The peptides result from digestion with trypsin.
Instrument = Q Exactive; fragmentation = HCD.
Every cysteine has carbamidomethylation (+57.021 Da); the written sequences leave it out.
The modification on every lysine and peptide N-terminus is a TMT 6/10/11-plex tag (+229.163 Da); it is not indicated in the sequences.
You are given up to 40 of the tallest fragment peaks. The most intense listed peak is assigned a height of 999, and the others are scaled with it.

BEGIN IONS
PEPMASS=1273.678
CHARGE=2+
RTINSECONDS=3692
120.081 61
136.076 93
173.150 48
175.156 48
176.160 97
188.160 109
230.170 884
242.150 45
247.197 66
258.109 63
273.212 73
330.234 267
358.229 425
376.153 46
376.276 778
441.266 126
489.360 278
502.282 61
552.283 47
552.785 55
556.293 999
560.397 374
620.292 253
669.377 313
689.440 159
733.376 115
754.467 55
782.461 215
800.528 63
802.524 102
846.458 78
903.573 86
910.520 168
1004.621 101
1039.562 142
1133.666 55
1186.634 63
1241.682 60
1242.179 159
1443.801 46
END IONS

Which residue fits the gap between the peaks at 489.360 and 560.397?
Observed difference: 71.037. Matching residue: alanine (A). Residue mass: 71.037.

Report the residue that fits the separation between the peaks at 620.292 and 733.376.
The match is leucine or isoleucine (L/I): gap 113.084, residue mass 113.084.

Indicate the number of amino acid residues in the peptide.
Length: 17 residues.

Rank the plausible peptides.
QM(ox)DLLQEFYETTLEALK
Probability: 99%

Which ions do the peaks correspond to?
120.081 = imm F | 136.076 = imm Y | 230.170 = tag ion | 242.150 = internal LQ | 258.109 = internal QE | 330.234 = a1 | 358.229 = b1 | 376.153 = internal M(ox)DL | 376.276 = y1 | 441.266 = b2-CH4SO | 489.360 = y2 | 556.293 = b3-CH4SO | 560.397 = y3 | 620.292 = b3 | 669.377 = b4-CH4SO | 689.440 = y4 | 733.376 = b4 | 782.461 = b5-CH4SO | 802.524 = y5 | 846.458 = b5 | 903.573 = y6 | 910.520 = b6-CH4SO | 1004.621 = y7 | 1039.562 = b7-CH4SO | 1133.666 = y8 | 1186.634 = b8-CH4SO | 1241.682 = prec-CH4SO^2+ | 1242.179 = prec-CH4SO^2+ M+1 | 1443.801 = y10

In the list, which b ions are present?
b1, b3, b4 and b5.

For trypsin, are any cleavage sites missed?
There are none.